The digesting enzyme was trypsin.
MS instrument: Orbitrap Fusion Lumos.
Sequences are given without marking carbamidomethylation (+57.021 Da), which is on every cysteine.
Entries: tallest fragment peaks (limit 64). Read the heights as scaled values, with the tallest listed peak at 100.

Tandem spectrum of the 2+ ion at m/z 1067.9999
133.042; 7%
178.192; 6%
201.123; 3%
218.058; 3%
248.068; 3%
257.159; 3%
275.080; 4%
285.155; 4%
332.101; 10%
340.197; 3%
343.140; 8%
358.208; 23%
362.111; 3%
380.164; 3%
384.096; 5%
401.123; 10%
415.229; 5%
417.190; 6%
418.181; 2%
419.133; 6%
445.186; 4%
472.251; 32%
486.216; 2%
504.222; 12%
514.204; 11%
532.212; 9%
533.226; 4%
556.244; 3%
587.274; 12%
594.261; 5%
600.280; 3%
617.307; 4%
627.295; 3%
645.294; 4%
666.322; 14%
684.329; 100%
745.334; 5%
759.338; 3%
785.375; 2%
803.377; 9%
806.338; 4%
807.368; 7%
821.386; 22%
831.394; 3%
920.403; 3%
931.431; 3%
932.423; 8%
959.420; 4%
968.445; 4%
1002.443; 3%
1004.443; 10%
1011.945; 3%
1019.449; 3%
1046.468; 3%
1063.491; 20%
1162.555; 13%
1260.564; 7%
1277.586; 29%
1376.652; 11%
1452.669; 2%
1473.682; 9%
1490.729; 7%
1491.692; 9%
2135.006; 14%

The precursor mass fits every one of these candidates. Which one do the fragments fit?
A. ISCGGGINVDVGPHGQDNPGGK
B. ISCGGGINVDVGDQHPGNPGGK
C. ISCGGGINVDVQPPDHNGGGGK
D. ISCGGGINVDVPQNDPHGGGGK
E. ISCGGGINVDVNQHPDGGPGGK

(E)
How many b and y ions match? 12 for A, 11 for B, 9 for C, 9 for D and 14 for E.

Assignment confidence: 99%
Peak identities:
m/z 133.042: immonium C(cam)
m/z 201.123: b2+
m/z 218.058: CG internal
m/z 248.068: SC internal
m/z 275.080: CGG internal
m/z 285.155: GIN internal
m/z 332.101: CGGG internal
m/z 340.197: y4-H2O+
m/z 343.140: b3-H2O+
m/z 358.208: y4+
m/z 362.111: SCGG internal
m/z 380.164: NQH internal
m/z 415.229: y5+
m/z 472.251: y6+
m/z 504.222: a6+
m/z 514.204: b6-H2O+
m/z 532.212: b6+
m/z 587.274: y7+
m/z 617.307: a7+
m/z 627.295: b7-H2O+
m/z 645.294: b7+
m/z 666.322: y8-H2O+
m/z 684.329: y8+
m/z 759.338: b8+
m/z 803.377: y9-H2O+
m/z 821.386: y9+
m/z 931.431: y10-H2O+
m/z 932.423: y10-NH3+
m/z 959.420: y20-NH3++
m/z 1002.443: y21-H2O++
m/z 1046.468: y11-NH3+
m/z 1063.491: y11+
m/z 1162.555: y12+
m/z 1260.564: y13-NH3+
m/z 1277.586: y13+
m/z 1376.652: y14+
m/z 1473.682: y15-NH3+